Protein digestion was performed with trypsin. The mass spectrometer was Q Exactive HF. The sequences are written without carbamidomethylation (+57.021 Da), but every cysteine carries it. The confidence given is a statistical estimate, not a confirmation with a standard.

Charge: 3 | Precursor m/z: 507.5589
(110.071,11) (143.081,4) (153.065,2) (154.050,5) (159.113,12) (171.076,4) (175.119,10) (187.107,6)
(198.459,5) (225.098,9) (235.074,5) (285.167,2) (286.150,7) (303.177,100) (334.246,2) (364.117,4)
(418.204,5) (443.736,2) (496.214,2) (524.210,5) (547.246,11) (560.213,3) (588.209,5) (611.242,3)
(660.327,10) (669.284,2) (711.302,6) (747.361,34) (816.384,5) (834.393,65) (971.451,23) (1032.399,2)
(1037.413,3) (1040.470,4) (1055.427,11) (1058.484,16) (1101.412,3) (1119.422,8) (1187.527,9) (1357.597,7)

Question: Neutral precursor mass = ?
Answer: 1519.655 Da, obtained as 3 × (m/z − 1.00728).

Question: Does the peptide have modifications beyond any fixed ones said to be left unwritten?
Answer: Yes, it carries oxidation on M3.

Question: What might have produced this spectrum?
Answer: VSM(+15.99)ESHSSLEDQR
Assignment confidence: confident
Runners-up: none found

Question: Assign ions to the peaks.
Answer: 110.071 -> imm H, 159.113 -> a_2, 175.119 -> y_1, 187.107 -> b_2, 225.098 -> int(SH), 235.074 -> int(SM(+15.99)), 285.167 -> y_2-H2O, 286.150 -> y_2-NH3, 303.177 -> y_2, 364.117 -> int(SM(+15.99)E), 418.204 -> y_3, 547.246 -> y_4, 660.327 -> y_5, 711.302 -> y_12++, 747.361 -> y_6, 816.384 -> y_7-H2O, 834.393 -> y_7, 971.451 -> y_8, 1040.470 -> y_9-H2O, 1058.484 -> y_9, 1187.527 -> y_10, 1357.597 -> y_12-CH4SO

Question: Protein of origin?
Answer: Putative alpha-actinin (G4VBW4), residues 655 to 667.

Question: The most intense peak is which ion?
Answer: The ion observed at m/z 303.177 is y_2. It represents the last 2 residues (QR), charge 1+.

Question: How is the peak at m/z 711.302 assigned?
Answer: mz=711.302; ion=y_12++; description=the last 12 residues (SMESHSSLEDQR), charge 2+

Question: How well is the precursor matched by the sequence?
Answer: m/z calculated: 507.5597. Resulting error: -1.6 ppm.